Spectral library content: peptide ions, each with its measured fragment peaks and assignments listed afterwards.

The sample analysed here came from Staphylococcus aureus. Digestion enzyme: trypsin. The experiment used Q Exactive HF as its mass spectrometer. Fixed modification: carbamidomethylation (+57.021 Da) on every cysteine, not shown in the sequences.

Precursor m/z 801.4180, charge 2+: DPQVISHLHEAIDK
129.102	37% <y1-18>
130.086	22% <y1-17>
147.113	51% <y1>
171.149	26%
183.113	10%
185.092	24% <a2>
187.144	31%
199.144	46%
201.123	11%
213.087	16% <b2>
215.139	61%
226.119	51%
243.134	34%
260.197	59%
262.140	48% <y2>
282.181	60% <int VIS-18>
296.197	17%
300.192	92% <int VIS>
323.135	19% <b3-18>
325.187	23% <int PQV>
338.182	12% <int ISH>
341.146	70% <b3>
342.202	13%
344.182	100%
356.218	10%
367.270	11%
371.229	51%
375.223	12% <y3>
385.281	17%
389.239	30%
395.265	51%
411.224	13%
412.219	16% <a4>
413.276	32%
415.255	10%
425.239	22%
429.234	10% <y4-17>
440.214	46% <b4>
443.250	85%
446.261	21% <y4>
451.230	15% <int LHEA>
457.266	19%
502.323	33%
514.323	21%
524.308	39%
538.323	13%
542.319	70%
556.334	18%
566.257	13%
575.301	15% <y5>
603.371	56%
604.284	14%
675.321	14%
712.362	37% <y6>
717.369	13%
743.905	13% <y13(2+)>
788.404	25%
825.446	15% <y7>
903.429	10%
962.506	12% <y8>
1016.516	11%
1049.538	32% <y9>
1162.621	31% <y10>
1261.691	14% <y11>
Estimated confidence: 99%